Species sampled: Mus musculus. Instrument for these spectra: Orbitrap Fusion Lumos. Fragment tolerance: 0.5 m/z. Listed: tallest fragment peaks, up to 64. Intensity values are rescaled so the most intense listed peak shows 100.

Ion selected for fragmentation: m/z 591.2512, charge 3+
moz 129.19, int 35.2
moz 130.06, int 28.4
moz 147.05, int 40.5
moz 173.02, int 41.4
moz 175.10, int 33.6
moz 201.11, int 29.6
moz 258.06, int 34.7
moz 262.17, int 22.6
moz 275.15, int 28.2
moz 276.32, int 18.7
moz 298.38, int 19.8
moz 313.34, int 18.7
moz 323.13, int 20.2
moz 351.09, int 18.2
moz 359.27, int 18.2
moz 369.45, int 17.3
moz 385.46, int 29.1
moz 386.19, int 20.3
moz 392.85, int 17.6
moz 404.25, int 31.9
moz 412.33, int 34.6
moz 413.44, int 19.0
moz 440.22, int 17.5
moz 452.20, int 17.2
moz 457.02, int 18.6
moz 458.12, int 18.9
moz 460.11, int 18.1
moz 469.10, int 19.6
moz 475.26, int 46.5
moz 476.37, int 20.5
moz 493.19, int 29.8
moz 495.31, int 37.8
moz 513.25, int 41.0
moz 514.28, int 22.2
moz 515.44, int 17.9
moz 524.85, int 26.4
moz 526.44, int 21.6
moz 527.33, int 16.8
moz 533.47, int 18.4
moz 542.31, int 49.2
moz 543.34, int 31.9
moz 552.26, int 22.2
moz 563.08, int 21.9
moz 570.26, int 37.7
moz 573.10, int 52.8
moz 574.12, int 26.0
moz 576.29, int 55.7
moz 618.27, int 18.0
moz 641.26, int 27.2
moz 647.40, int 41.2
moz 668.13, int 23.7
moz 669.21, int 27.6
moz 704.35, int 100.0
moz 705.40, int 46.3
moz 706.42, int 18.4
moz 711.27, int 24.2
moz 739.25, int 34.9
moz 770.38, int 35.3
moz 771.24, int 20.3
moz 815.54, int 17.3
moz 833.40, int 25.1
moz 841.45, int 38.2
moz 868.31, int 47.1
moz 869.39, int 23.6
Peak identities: 147.05 y1 | 201.11 y2-NH3 | 258.06 b2 | 275.15 y3 | 404.25 y4 | 475.26 y5 | 476.37 y5 isotope | 513.25 b5-H3PO4 | 570.26 b6-H3PO4 | 576.29 y6 | 641.26 b7-H3PO4 | 647.40 y7 | 668.13 b6 | 704.35 y8 | 705.40 y8 isotope | 711.27 a7 | 739.25 b7 | 770.38 b8-H3PO4 | 771.24 b8-H3PO4 isotope | 833.40 y9 | 868.31 b8 | 869.39 b8 isotope
Interpretation: KES[Phospho]GEGAEAEGATAEGAK - confident, 99%
Backbone bonds with an ion: 12 of 17
Species: Mus musculus
Residues whose order the peaks leave open: K1-E2, S3-G6, G16-A17